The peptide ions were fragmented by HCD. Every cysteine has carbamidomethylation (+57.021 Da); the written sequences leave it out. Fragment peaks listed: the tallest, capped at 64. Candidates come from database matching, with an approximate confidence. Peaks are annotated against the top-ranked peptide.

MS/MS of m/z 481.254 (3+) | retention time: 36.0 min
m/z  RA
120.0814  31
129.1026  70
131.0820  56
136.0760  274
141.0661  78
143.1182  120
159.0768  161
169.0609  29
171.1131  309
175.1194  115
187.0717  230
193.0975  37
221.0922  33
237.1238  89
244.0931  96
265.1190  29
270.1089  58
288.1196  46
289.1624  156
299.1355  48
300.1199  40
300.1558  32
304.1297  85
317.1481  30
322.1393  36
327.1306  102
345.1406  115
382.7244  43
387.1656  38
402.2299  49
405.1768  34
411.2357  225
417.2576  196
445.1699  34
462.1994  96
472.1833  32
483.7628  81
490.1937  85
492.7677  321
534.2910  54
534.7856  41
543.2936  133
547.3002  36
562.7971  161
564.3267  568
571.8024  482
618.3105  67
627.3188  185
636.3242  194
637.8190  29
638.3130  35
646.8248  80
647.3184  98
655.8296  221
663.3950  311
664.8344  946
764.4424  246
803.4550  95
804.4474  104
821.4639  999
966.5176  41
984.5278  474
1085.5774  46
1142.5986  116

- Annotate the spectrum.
  175.1194 = y_1 +R, 764.4424 = y_6, 382.7244 = y_6++, 821.4639 = y_7 +G, 411.2357 = y_7++, 984.5278 = y_8 +Y, 492.7677 = y_8++, 1085.5774 = y_9 +T, 543.2936 = y_9++, 1142.5986 = y_10 +G, 571.8024 = y_10++, 636.3242 = y_11++ +E, 664.8344 = y_12++ +G, 171.1131 = b_2 +IG, 300.1558 = b_3 +E, 534.2910 = y_9-H2O++, 562.7971 = y_10-H2O++, 627.3188 = y_11-H2O++, 655.8296 = y_12-H2O++, 143.1182 = a_2, 131.0820 = GT-CO internal, 141.0661 = GT-H2O internal, 159.0768 = GT internal, 169.0609 = GE-H2O internal, 187.0717 = GE internal, 193.0975 = YG-CO internal, 221.0922 = YG internal, 237.1238 = TY-CO internal, 244.0931 = GEG internal, 265.1190 = TY internal, 270.1089 = EGT-H2O internal, 288.1196 = EGT internal, 304.1297 = GTY-H2O internal, 322.1393 = GTY internal, 345.1406 = GEGT internal, 136.0760 = imm. Y

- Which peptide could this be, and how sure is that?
  IGEGTYGQVYKAR [0.99]

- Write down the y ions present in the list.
  y1, y6, y7, y8, y9, y10, y11 and y12.

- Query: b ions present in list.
  b2 and b3.

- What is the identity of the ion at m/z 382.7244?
  You are looking at y_6++ at m/z 382.7244, which corresponds to the last 6 residues (QVYKAR), charge 2+.

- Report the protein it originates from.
  Cyclin-dependent kinase 13 (CDK13, Q14004), residues 711 to 723.